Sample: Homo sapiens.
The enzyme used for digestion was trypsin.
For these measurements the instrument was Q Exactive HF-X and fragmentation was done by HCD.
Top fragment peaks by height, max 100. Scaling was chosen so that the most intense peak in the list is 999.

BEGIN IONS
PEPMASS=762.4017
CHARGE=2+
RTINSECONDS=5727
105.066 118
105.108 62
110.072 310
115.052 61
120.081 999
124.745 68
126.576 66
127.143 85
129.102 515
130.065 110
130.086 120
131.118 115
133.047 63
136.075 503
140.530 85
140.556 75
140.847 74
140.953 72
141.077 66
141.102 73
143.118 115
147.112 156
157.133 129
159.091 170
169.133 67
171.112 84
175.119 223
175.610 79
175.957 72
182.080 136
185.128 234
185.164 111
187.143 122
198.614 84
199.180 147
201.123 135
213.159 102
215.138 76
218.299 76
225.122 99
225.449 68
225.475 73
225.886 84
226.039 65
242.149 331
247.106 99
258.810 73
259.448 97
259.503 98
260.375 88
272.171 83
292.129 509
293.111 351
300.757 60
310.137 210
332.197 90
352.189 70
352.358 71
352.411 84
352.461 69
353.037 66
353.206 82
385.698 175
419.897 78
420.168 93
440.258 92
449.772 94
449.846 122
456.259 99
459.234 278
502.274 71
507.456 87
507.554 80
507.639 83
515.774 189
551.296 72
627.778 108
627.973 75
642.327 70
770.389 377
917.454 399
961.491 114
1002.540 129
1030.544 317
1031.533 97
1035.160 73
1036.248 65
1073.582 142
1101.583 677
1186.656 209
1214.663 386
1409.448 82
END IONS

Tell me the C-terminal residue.
Tyrosine [Y].

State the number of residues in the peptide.
A total of 12 residues.

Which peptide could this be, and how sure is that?
#1 RGEIWQFLALQY (0.99)

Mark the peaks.
120.08	imm F
136.08	imm Y
159.09	imm W
182.08	y(1)
292.13	y(2)-H2O
293.11	y(2)-NH3
310.14	y(2)
332.20	int FLA
385.70	b(6)++
456.26	b(4)
459.23	b(7)++
515.77	b(8)++
551.30	b(9)++
642.33	b(5)
770.39	b(6)
917.45	b(7)
1002.54	a(8)
1030.54	b(8)
1073.58	a(9)
1101.58	b(9)
1214.66	b(10)

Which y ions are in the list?
y1 and y2.

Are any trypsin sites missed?
1; cleavage was missed after R1.